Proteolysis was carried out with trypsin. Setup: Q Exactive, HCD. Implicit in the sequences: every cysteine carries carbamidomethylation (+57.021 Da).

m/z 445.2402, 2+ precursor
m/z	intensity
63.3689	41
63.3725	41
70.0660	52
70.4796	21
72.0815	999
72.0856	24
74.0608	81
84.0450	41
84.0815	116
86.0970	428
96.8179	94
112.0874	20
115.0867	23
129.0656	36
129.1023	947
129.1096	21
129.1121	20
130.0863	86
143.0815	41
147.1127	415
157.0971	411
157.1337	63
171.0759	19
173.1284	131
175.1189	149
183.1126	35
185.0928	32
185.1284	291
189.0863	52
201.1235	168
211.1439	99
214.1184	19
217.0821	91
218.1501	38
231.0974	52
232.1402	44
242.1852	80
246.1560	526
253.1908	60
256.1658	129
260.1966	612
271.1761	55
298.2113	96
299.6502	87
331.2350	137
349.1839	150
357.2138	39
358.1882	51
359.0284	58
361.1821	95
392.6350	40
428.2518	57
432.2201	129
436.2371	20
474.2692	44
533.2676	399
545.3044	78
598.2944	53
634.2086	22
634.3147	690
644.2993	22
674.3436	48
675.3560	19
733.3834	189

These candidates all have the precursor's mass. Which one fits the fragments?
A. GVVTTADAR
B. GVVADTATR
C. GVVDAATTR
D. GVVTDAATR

Answer A: GVVTTADAR. Ion matches (b and y): 10 for A, 5 for B, 5 for C and 7 for D.

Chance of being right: 99%
Matched peaks:
ion	m/z
imm. V	72.0815
a2	129.1023
y6	634.3147
y2	246.1560
b2	157.0971
y5	533.2676
y7	733.3834
int VT	201.1235
y1	175.1189
int VT-CO	173.1284
b3	256.1658
y4	432.2201
y3	361.1821
imm. T	74.0608
y7-H2O(2+)	358.1882
b4	357.2138
int VT-H2O	183.1126
imm. R	129.1121
precursor-H2O(2+)	436.2371
imm. R-NH3	112.0874